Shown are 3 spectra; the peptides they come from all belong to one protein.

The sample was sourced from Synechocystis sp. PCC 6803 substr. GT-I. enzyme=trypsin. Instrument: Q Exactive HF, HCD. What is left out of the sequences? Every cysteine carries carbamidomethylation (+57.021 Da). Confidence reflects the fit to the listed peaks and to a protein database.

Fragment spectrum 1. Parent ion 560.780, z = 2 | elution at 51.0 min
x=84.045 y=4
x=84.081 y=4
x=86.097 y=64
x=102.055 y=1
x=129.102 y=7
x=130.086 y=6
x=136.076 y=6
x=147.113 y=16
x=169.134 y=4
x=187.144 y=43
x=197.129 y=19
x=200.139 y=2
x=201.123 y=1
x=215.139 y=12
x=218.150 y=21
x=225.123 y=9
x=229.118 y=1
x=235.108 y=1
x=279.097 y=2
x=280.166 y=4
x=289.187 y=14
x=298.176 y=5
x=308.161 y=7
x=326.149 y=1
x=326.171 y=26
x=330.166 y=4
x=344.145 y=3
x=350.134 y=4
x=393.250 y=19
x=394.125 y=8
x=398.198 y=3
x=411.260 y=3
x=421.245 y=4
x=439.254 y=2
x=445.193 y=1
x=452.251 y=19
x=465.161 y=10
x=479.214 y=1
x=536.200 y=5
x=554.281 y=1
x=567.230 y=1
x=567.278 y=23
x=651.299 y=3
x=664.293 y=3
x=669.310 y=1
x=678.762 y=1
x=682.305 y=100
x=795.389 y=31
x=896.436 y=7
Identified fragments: 147.113 y1; 218.150 y2; 289.187 y3; 452.251 y4; 567.278 y5; 682.305 y6; 795.389 y7; 398.198 y7++; 896.436 y8; 225.123 b2; 326.171 b3; 439.254 b4; 554.281 b5; 669.310 b6; 129.102 y1-H2O; 130.086 y1-NH3; 200.139 y2-H2O; 201.123 y2-NH3; 664.293 y6-H2O; 308.161 b3-H2O; 421.245 b4-H2O; 651.299 b6-H2O; 84.045 a1; 197.129 a2; 298.176 a3; 411.260 a4; 187.144 internal-LT-CO; 215.139 internal-LT; 229.118 internal-LD; 235.108 internal-YA; 279.097 internal-DY; 330.166 internal-TLD; 344.145 internal-LDD; 350.134 internal-DYA; 394.125 internal-DDY; 445.193 internal-TLDD; 465.161 internal-DDYA; 84.081 imm. K-NH3; 86.097 imm. L/I; 136.076 imm. Y
Match: (pyro)-QLTLDDYAAK (confidence 0.99)

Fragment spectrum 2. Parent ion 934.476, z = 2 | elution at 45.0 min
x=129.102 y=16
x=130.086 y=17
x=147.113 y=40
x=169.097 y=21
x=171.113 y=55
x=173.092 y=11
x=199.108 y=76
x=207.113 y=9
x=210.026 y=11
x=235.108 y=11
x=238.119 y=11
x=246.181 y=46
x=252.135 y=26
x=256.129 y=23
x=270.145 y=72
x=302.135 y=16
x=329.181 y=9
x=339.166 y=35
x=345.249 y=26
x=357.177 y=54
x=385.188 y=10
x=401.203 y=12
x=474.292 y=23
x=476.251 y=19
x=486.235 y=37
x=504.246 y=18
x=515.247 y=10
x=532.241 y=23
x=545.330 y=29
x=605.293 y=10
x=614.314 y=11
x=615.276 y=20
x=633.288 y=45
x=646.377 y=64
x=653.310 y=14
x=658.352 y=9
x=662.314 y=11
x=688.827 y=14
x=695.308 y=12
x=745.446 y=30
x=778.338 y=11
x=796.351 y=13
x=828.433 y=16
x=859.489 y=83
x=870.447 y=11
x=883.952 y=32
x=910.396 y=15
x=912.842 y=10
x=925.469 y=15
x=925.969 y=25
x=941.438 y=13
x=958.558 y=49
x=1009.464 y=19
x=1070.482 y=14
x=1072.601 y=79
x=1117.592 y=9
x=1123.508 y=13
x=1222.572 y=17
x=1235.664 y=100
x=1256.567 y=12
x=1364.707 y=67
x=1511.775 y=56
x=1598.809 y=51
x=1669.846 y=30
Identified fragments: 147.113 y1; 246.181 y2; 345.249 y3; 474.292 y4; 545.330 y5; 646.377 y6; 745.446 y7; 859.489 y8; 958.558 y9; 1072.601 y10; 1235.664 y11; 1364.707 y12; 1511.775 y13; 1598.809 y14; 1669.846 y15; 883.952 y16++; 199.108 b2; 270.145 b3; 357.177 b4; 504.246 b5; 633.288 b6; 796.351 b7; 910.396 b8; 1009.464 b9; 1123.508 b10; 1222.572 b11; 129.102 y1-H2O; 130.086 y1-NH3; 252.135 b3-H2O; 339.166 b4-H2O; 486.235 b5-H2O; 615.276 b6-H2O; 778.338 b7-H2O; 171.113 a2; 329.181 a4; 476.251 a5; 605.293 a6; 925.469 precursor-H2O++; 925.969 precursor-NH3++; 169.097 internal-PA; 173.092 internal-TA; 207.113 internal-SF-CO; 235.108 internal-SF; 238.119 internal-PAS-H2O; 256.129 internal-PAS; 302.135 internal-TAE; 401.203 internal-VTAE; 532.241 internal-PASFE; 695.308 internal-PASFEY
Match: TPASFEYNVNVTAEVVK (confidence 0.99)

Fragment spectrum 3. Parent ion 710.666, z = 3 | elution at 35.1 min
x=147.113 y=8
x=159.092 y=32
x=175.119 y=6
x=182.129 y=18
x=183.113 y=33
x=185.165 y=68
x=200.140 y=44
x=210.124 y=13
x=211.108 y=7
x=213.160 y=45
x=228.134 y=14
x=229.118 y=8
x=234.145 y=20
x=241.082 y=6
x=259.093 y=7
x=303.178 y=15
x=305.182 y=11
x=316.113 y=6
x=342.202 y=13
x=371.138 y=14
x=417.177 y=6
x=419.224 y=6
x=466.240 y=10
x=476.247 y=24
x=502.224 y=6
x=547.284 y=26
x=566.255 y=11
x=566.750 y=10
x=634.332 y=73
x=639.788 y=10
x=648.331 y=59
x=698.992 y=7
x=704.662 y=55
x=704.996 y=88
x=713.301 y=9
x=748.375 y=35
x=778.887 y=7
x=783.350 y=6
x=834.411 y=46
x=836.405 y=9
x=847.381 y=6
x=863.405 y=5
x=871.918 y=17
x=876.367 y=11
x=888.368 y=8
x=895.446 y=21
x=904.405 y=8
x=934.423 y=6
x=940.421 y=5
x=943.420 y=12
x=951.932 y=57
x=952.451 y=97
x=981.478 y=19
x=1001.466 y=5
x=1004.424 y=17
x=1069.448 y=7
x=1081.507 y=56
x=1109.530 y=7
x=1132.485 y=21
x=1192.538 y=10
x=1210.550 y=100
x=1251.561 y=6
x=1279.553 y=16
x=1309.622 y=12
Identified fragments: 147.113 y1; 234.145 y2; 305.182 y3; 419.224 y4; 476.247 y5; 547.284 y6; 648.331 y7; 834.411 y8; 981.478 y9; 1109.530 y10; 778.887 y13++; 836.405 y14++; 871.918 y15++; 951.932 y16++; 1001.466 y17++; 228.134 b2; 863.405 y15-NH3++; 943.420 y16-NH3++; 210.124 b2-H2O; 211.108 b2-NH3; 371.138 b3-NH3; 713.301 b6-NH3; 876.367 b7-NH3; 1004.424 b8-NH3; 502.224 b8-H2O++; 1132.485 b9-NH3; 566.255 b9-H2O++; 566.750 b9-NH3++; 1279.553 b10-NH3; 639.788 b10-H2O++; 783.350 b12-H2O++; 847.381 b14-H2O++; 904.405 b15-H2O++; 940.421 b16-NH3++; 200.140 a2; 704.662 precursor-H2O+++; 704.996 precursor-NH3+++; 159.092 imm. W
Match: QVCADRYQQFWTAGNASK (confidence 0.99)

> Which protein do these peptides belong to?
Fructose-bisphosphate aldolase class 2 (fbaA, Q55664).

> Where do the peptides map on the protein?
TPASFEYNVNVTAEVVK (114-130), QVCADRYQQFWTAGNASK (314-331), QLTLDDYAAK (334-343).

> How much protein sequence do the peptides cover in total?
In residues: 45 of 359, or 13%.